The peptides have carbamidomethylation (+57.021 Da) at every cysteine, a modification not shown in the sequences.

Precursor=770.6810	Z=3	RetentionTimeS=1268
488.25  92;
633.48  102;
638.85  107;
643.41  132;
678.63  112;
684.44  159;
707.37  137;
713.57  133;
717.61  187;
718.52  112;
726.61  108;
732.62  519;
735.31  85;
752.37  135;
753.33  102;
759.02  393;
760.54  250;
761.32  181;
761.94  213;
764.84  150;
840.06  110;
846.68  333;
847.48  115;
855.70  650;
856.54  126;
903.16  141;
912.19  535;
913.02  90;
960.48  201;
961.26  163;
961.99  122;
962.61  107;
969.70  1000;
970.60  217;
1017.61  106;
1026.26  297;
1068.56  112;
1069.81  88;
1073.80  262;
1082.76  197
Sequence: DGSIDICGTDHAPHSDEDKLK
Estimated probability: 0.99
Next best: -
Modifications: only the fixed ones
Elemental formula: C94H148N28O38S
Precursor mass error: -0.8 ppm
Share of listed intensity explained: 51%
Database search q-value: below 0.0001
Neutral mass: 2309.021 Da
Fragment ions: 1068.56 [y9], 638.85 [y11++ +HA], 855.70 [y15++], 912.19 [y16++ +I], 969.70 [y17++ +D], 1069.81 [y19++ +SI], 713.57 [y19+++], 732.62 [y20+++ +G], 488.25 [b5], 840.06 [b16++], 961.99 [b18++ +ED], 1082.76 [b20++ +KL], 684.44 [b19+++ or y18+++], 1026.26 [y18++ or b19++], 764.84 [p-H2O+++]

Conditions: Sample source (organism): Eubacterium limosum. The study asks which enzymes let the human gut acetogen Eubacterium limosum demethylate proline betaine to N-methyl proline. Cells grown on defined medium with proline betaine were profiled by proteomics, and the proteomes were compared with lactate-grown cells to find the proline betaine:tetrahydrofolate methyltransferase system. Anaerobic cultures harvested at OD600 0.45; cryogrinding, RIPA and urea/thiourea lysis, TCA precipitation, trypsin digestion; 2D LC (high-pH C18, 8 fractions, then low-pH C18) on Orbitrap Fusion with CID/ETD ion-trap MS2. Experimental condition: strain: ATCC 8486; material: cells; medium: defined medium with 50 mM proline betaine; treatment: growth substrate proline betaine. Digest: trypsin. MS used: Orbitrap Fusion. Fragments were measured at unit resolution, so match them within 0.5 m/z.